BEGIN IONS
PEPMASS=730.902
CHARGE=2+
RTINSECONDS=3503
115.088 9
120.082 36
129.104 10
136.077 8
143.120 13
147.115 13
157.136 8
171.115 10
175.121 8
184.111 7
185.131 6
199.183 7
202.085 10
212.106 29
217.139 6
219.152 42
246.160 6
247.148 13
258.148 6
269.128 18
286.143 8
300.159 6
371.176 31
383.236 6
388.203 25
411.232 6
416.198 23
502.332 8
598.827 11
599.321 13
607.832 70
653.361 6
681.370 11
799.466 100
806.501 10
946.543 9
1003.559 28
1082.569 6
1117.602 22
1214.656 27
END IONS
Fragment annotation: y1 = 147.12; y4 = 502.33; y7 = 799.47; y8 = 946.54; y9 = 1003.56; y10 = 1117.60; y11 = 1214.66; y11(2+) = 607.83; y12(2+) = 681.37; b2 = 247.15; y1-H2O = 129.10; y2-H2O = 258.15; y11-H2O(2+) = 598.83; y11-NH3(2+) = 599.32; a2 = 219.15; internal-PN-CO = 184.11; internal-PN = 212.11; internal-PNG = 269.13; internal-PAEL = 411.23; internal-FPNG = 416.20; internal-PAELLE = 653.36; immonium F = 120.08
ID: VFPNGFPAELLEK (secure, 99%)
PTMs: none
Theoretical neutral mass: 1459.7711 Da
Share of listed intensity explained: 74%
Taxon: Carnobacterium maltaromaticum
Neutral mass: 1459.789 Da
Residues whose order the peaks leave open: P7-E9, L10-E12

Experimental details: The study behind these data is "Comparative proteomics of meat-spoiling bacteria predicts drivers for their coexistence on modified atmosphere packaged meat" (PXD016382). Recorded for this sample: material: bacterial cells; medium: meat simulation medium; time: exponential growth phase. Proteolysis: trypsin. Note that the data were acquired on Q Exactive HF-X with HCD fragmentation.